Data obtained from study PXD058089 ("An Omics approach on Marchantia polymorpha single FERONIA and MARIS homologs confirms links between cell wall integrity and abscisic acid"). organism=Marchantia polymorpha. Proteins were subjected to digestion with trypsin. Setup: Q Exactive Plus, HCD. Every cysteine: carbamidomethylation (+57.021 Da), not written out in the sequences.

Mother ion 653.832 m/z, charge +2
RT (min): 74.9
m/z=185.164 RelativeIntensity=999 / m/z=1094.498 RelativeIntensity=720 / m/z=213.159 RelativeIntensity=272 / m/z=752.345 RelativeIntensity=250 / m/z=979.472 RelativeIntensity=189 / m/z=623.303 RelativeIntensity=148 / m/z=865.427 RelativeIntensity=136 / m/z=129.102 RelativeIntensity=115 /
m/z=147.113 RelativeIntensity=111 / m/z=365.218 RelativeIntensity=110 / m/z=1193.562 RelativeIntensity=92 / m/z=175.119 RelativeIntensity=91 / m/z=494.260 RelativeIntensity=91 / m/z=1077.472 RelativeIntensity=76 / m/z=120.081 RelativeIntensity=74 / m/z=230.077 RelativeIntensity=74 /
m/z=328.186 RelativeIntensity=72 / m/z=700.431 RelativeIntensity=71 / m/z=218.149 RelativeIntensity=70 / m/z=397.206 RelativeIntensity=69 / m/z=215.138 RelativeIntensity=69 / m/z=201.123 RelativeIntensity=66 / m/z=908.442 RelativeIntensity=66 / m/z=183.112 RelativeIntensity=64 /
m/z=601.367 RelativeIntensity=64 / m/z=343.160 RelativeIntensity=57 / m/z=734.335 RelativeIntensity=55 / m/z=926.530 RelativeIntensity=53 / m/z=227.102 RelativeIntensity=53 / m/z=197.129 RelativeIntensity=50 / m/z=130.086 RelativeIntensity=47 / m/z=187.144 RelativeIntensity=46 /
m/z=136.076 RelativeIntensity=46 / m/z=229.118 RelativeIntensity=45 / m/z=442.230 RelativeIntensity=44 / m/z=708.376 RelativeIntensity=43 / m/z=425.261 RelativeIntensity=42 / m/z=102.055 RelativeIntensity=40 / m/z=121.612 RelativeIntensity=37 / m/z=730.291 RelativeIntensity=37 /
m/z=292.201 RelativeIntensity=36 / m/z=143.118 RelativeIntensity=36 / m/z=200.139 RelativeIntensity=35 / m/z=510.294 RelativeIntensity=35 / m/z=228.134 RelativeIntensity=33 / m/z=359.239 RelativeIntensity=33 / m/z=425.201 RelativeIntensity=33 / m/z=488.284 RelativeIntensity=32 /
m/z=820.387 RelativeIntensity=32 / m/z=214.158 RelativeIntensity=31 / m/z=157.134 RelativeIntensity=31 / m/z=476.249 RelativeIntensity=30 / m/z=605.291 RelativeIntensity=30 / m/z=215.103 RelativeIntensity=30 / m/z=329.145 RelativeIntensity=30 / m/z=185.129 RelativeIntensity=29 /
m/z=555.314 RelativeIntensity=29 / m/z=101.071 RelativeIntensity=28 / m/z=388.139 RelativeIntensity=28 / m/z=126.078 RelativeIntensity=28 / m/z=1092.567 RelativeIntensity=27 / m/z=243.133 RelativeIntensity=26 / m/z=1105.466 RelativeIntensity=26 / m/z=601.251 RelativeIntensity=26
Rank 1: LVDNLEEEFAK
Reliability: near certain
Competing matches: none
Modifications: none
Molecular formula: C58H91N13O21
Bonds covered: 10 of 10
Neutral mass: 1305.649 Da
Residues whose order the peaks leave open: none
Peaks accounted for: 185.164 a2, 1094.498 y9, 213.159 b2, 752.345 y6, 979.472 y8, 623.303 y5, 865.427 y7, 129.102 y1-H2O, 147.113 y1, 365.218 y3, 1193.562 y10, 494.260 y4, 1077.472 y9-NH3, 120.081 imm(F), 230.077 int(DN), 328.186 b3, 218.149 y2, 215.138 int(LE-CO), 201.123 y2-NH3, 343.160 int(DNL), 734.335 y6-H2O, 130.086 y1-NH3, 442.230 b4, 102.055 imm(E), 200.139 y2-H2O, 228.134 int(NL), 425.201 b4-NH3, 476.249 y4-H2O, 605.291 y5-H2O, 215.103 int(VD), 329.145 int(VDN), 555.314 b5, 243.133 int(LE)